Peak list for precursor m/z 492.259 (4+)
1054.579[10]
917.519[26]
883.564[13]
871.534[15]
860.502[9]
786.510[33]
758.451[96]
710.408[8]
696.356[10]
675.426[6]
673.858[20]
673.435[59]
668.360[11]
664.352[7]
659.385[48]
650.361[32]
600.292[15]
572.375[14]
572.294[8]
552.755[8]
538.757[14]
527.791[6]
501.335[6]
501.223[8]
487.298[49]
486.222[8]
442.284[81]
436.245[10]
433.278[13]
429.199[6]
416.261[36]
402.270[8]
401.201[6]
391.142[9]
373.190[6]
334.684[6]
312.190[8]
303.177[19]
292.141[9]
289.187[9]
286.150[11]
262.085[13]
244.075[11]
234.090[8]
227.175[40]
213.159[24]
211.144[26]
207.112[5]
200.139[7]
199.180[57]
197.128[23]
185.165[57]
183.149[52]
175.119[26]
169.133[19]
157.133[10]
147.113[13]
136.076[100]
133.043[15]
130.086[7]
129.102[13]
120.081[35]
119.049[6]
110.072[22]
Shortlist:
1) IVC(+57.02)TFPGHHGPIYALQR, near certain
Modifications: carbamidomethylation on C3; Theoretical neutral mass: 1965.0043 Da; Backbone bonds with an ion: 10 of 16; Observed mass: 1965.007 Da; Order not shown by the fragments: I1-V2, T4-H8, P11-I12
Ions assigned: 136.076 = imm Y, 185.165 = a_2, 487.298 = y_4, 416.261 = y_3, 120.081 = imm F, 650.361 = y_5, 917.519 = y_8, 175.119 = y_1, 213.159 = b_2, 110.072 = imm H, 303.177 = y_2, 133.043 = imm C(cam), 286.150 = y_2-17, 1054.579 = y_9, 860.502 = y_7, 292.141 = int PGH, 486.222 = int PGHHG, 429.199 = int PGHH, 527.791 = y_9^2, 373.190 = b_3

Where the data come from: This one is from Homo sapiens. Recorded for this sample: material: ejaculated spermatozoa. Protease for the digest: trypsin. Fragmentation technique: HCD.